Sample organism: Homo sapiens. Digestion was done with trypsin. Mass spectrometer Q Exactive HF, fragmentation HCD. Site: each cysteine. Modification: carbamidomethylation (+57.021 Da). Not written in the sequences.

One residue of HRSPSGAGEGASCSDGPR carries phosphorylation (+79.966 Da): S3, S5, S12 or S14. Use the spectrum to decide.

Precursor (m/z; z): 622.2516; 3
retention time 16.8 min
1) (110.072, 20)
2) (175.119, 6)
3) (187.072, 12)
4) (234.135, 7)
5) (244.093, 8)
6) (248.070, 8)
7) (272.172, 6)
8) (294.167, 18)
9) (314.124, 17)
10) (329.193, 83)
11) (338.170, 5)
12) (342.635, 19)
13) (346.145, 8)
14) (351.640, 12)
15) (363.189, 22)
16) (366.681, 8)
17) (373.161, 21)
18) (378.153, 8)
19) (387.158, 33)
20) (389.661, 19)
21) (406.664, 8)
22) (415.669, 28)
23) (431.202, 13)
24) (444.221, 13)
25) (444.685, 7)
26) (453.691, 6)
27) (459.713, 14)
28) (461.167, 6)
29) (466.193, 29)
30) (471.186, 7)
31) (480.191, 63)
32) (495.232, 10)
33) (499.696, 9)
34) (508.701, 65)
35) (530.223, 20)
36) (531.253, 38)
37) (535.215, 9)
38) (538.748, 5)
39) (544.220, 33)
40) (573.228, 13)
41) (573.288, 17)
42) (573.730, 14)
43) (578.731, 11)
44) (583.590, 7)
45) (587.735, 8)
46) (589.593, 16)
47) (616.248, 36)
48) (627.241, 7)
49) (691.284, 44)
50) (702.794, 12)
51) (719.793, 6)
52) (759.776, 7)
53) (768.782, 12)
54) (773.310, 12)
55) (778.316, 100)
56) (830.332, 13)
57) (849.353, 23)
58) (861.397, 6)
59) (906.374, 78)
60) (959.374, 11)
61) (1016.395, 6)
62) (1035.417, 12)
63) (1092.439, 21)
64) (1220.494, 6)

S3 is the site: HRS(ph)PSGAGEGASCSDGPR. Compatible with b3 at 461.167 and y15++ at 702.794: S3. Not compatible: S5. S3 fits b10++ at 508.701, y7 at 778.316 and y9 at 906.374; the alternative, S12, fails to. A modification at S3 accounts for b10++ at 508.701, y7 at 778.316 and y9 at 906.374, whereas one at S14 does not.

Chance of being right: 0.99
Ion assignments:
  110.072 immonium H
  175.119 y1
  187.072 int GE
  244.093 int GEG
  248.070 int SC
  272.172 y2
  294.167 b2
  314.124 b5-H2O++
  329.193 y3
  338.170 b7-H3PO4++
  342.635 b6-H2O++
  346.145 y6++
  351.640 b6++
  363.189 b3-H3PO4
  366.681 b8-H3PO4++
  378.153 b7-H2O++
  387.158 b7++
  389.661 y7++
  406.664 b8-H2O++
  415.669 b8++
  431.202 b9-H3PO4++
  444.221 y4
  444.685 y9-H2O++
  453.691 y9++
  459.713 b10-H3PO4++
  461.167 b3
  471.186 b9-H2O++
  480.191 b9++
  495.232 b11-H3PO4++
  499.696 b10-H2O++
  508.701 b10++
  531.253 y5
  535.215 b11-H2O++
  538.748 b12-H3PO4++
  544.220 b11++
  573.730 y12-NH3++
  578.731 b12-H2O++
  587.735 b12++
  589.593 parent-H3PO4+++
  616.248 parent-H2O+++
  627.241 b5-H2O
  691.284 y6
  702.794 y15++
  719.793 b15-H3PO4++
  759.776 b15-H2O++
  768.782 b15++
  773.310 b7
  778.316 y7
  830.332 b8
  849.353 y8
  861.397 b9-H3PO4
  906.374 y9
  959.374 b9
  1016.395 b10
  1035.417 y10
  1092.439 y11
  1220.494 y13